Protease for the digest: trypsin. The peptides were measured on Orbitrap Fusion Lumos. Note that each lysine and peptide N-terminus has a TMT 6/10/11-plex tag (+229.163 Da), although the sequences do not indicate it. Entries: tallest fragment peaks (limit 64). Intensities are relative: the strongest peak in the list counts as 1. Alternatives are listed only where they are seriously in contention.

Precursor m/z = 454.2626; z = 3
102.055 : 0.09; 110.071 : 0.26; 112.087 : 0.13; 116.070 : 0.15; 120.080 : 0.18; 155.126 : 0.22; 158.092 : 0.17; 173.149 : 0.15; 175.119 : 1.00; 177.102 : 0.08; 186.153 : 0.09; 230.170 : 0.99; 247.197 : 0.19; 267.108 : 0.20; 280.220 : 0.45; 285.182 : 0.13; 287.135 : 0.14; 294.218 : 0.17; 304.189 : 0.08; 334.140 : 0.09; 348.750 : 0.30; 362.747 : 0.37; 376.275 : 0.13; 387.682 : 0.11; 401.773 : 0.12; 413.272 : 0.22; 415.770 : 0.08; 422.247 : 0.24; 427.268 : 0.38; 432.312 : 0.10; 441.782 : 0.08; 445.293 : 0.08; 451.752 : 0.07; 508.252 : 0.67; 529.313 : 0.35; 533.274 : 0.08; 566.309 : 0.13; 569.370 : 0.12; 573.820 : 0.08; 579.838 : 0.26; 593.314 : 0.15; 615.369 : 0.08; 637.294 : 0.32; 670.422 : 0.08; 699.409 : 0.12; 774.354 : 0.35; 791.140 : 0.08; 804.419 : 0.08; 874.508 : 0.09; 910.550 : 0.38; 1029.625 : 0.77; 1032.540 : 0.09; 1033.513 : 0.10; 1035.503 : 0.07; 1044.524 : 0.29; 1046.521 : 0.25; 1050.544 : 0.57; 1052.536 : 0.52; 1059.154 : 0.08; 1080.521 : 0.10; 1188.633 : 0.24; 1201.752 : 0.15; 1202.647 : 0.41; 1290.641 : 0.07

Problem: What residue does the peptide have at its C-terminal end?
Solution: That is arginine (R).

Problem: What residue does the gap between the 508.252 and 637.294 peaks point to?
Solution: Gap 129.042: glutamate (E), residue mass 129.043.

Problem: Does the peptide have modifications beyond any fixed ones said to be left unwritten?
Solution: The answer is no.

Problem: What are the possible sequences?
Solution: KHEGFER
P(correct): 99%
Alternatives: none found

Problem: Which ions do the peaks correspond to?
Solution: {"y1": 175.119, "y4": 508.252, "y5": 637.294, "y6": 774.354, "y6²⁺": 387.682, "b1²⁺": 294.218, "b2²⁺": 362.747, "b3²⁺": 427.268, "b4": 910.550, "b5²⁺": 529.313, "y1-NH3": 158.092, "y2-NH3": 287.135, "internal EGF": 334.140, "immonium E": 102.055, "immonium H": 110.071, "immonium R-NH3": 112.087, "immonium F": 120.080, "tag ion": 230.170}

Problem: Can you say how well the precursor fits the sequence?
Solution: The error is -0.4 ppm relative to the theoretical m/z of 454.2628.

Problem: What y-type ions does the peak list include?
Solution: y1, y4, y5 and y6.